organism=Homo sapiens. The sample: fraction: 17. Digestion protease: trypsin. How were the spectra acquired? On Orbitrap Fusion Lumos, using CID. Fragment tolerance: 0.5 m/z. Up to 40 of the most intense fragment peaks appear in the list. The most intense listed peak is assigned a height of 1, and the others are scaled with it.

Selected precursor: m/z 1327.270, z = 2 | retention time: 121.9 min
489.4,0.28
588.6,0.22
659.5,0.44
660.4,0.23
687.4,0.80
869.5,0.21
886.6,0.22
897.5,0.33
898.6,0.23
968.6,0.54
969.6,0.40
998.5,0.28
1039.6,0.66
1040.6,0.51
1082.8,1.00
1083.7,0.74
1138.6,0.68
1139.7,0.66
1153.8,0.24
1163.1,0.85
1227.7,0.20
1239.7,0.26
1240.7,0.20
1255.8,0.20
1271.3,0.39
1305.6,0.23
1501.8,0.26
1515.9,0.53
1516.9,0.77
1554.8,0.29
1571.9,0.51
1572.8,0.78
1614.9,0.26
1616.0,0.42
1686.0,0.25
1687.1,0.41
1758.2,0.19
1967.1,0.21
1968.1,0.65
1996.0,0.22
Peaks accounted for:
m/z 489.4: y2 +IK[TMT6plex]
m/z 588.6: y3 +V
m/z 659.5: y4 +A
m/z 886.6: y6 +NI
m/z 1082.8: y8 +PV
m/z 1153.8: y9 +A
m/z 1515.9: y12 +TC[Carbamidomethyl]T
m/z 1614.9: y13 +V
m/z 1686.0: y14 +A
m/z 1967.1: y17 +PLA
m/z 1163.1: y18++ +K[TMT6plex]
m/z 687.4: b4
m/z 897.5: b6 +PL
m/z 968.6: b7 +A
m/z 1039.6: b8 +A
m/z 1138.6: b9 +V
m/z 1239.7: b10 +T
m/z 1571.9: b13 +C[Carbamidomethyl]TA
m/z 998.5: b17++
m/z 1554.8: b13-NH3
m/z 869.5: a6
m/z 660.4: y4 isotope
m/z 898.6: b6 isotope
m/z 969.6: b7 isotope
m/z 1040.6: b8 isotope
m/z 1083.7: y8 isotope
m/z 1240.7: b10 isotope
First choice: [Acetyl]-ASEK[TMT6plex]PLAAVTC[Carbamidomethyl]TAPVNIAVIK[TMT6plex] 0.99
Mods: acetylation on the N-terminus, a TMT 6/10/11-plex tag on K4, carbamidomethylation on C11 and a TMT 6/10/11-plex tag on K21 | Elemental formula: C113[13C]8H207N27[15N]2O34S | Monoisotopic mass: 2652.5290 Da | Explained intensity: 68% | Source protein: Diphosphomevalonate decarboxylase (MVD, P53602) | Neutral mass: 2652.525 Da | Order not shown by the fragments: A1-E3, P5-L6, C11-T12, P14-V15, N16-I17, I20-K21